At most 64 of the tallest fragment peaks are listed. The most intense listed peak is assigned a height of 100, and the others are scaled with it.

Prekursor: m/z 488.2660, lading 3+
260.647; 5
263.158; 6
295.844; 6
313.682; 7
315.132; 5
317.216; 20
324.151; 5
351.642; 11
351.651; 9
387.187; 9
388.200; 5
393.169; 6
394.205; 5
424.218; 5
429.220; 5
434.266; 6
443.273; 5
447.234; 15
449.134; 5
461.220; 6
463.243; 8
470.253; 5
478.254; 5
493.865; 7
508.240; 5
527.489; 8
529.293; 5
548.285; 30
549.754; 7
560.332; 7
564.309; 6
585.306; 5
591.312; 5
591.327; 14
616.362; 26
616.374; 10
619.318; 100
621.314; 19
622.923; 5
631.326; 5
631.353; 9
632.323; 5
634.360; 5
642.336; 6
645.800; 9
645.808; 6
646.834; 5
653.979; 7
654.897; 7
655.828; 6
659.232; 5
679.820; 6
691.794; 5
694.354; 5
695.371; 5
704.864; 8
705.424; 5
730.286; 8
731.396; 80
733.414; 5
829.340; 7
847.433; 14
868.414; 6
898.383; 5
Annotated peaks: 317.216 = y3 | 616.362 = y6 | 731.396 = y7 | 548.285 = b4 | 619.318 = b5 | 847.433 = b7 | 424.218 = b7++ | 508.240 = b9-H2O++ | 591.327 = a5
Proposed peptide: IRDYAIDEGILGK, highly likely, 90%
Modifications: none
Molecular formula: C65H107N17O21
Calculated monoisotopic mass: 1461.7827 Da
Mass error: -4.5 ppm
Intensity explained: 45%
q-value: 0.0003
Neutral mass: 1461.776 Da
Order taken from the database: I1-Y4, E8-I10, L11-K13

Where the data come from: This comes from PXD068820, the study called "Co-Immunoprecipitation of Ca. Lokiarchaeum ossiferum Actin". Source species: Candidatus Lokiarchaeum ossiferum. The study asks which proteins interact with the archaeal actin homologue (Lokiactin) in the Asgard archaeon Candidatus Lokiarchaeum ossiferum, as part of work on actin-dependent protrusion dynamics and crawling motility. Formaldehyde-crosslinked enrichment cultures were lysed, and Lokiactin complexes were immunoprecipitated with an anti-Lokiactin antibody, with IgG beads as the negative control, in replicate pull-downs. Sample conditions: material: formaldehyde-crosslinked cell lysate; treatment: anti-Lokiactin antibody pull-down; extract: immunoprecipitation, on-bead digest. Protein cleavage by trypsin. Instrument: timsTOF HT.